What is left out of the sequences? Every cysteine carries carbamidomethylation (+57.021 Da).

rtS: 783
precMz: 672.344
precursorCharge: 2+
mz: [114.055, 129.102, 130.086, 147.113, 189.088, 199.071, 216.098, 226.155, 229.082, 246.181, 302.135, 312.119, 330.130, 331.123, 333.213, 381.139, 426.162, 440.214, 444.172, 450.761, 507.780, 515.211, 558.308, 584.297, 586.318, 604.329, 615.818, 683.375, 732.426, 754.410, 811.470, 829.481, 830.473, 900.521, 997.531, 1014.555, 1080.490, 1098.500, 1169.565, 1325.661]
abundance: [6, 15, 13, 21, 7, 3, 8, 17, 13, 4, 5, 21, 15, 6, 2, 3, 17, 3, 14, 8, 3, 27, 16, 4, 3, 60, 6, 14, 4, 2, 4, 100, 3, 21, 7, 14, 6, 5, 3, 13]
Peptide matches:
  [+42.0106]-ADTNAPKPSSSVK 99%
Modified residues: acetylation on the N-terminus; Chemical formula: C56H94N16O22; From protein: Vacuolar protein sorting-associated protein 21 (SMACR_02172, A0A8S8ZRD8); Organism: Sordaria macrospora
Peak annotations:
114.06: b1+
129.10: y1-H2O+
130.09: y1-NH3+
147.11: y1+
216.10: int TN
226.16: int PK
229.08: b2+
246.18: y2+
302.14: a3+
312.12: b3-H2O+
330.13: b3+
331.12: int DTN
333.21: y3+
426.16: b4-H2O+
444.17: b4+
450.76: y9++
507.78: y10++
515.21: b5+
558.31: y11++
586.32: y6-H2O+
604.33: y6+
615.82: y12++
732.43: y7+
811.47: y8-H2O+
829.48: y8+
900.52: y9+
997.53: y10-NH3+
1014.56: y10+
1080.49: b11-H2O+
1098.50: b11+

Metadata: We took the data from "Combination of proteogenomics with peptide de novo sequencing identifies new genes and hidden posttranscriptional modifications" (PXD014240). Sample species: Sordaria macrospora. Cleaved with trypsin.